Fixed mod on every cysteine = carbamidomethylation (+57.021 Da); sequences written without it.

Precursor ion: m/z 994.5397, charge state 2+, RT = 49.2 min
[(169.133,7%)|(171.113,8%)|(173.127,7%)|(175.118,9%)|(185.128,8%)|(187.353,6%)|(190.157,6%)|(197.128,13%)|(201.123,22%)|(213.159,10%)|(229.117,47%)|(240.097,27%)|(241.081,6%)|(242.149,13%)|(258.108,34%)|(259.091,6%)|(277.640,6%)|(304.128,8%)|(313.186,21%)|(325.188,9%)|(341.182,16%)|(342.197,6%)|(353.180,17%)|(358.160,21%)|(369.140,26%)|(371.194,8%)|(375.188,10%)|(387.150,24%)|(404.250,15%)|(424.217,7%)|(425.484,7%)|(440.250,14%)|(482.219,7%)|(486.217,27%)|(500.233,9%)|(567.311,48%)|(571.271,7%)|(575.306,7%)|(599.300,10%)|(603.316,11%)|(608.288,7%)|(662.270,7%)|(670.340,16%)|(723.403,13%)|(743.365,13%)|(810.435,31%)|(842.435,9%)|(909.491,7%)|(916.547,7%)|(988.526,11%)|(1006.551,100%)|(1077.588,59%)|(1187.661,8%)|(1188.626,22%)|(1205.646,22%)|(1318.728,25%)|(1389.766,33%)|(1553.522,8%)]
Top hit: VEEQIALQAPVSGVYGTVK - firm, 99%
Mods: none
Monoisotopic mass: 1987.0626 Da
Error: +1.1 ppm
Bond coverage: 13 of 18
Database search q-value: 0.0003
Peak assignments: 1006.55: y10, 1077.59: y11, 567.31: y5, 229.12: b2, 258.11: EQ internal, 1389.77: y14, 810.44: y8, 240.10: EQ-H2O internal, 486.22: b4, 369.14: EEQ-H2O internal, 1318.73: y13, 387.15: EEQ internal, 201.12: a2, 1205.65: y12, 1188.63: y12-NH3, 313.19: QIA internal, 358.16: b3, 670.34: b6, 341.18: PVSG internal, 404.25: y4, 440.25: PVSGV internal, 197.13: PV internal, 242.15: QI internal, 723.40: y7, 599.30: b5, 500.23: EEQI internal, 185.13: IA internal, 169.13: PV-CO internal, 909.49: y9, 259.09: EE internal, 241.08: EE-H2O internal

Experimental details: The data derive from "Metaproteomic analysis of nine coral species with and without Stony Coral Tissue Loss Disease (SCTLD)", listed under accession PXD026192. Digestion: trypsin. Analysis was carried out on Orbitrap Fusion Lumos.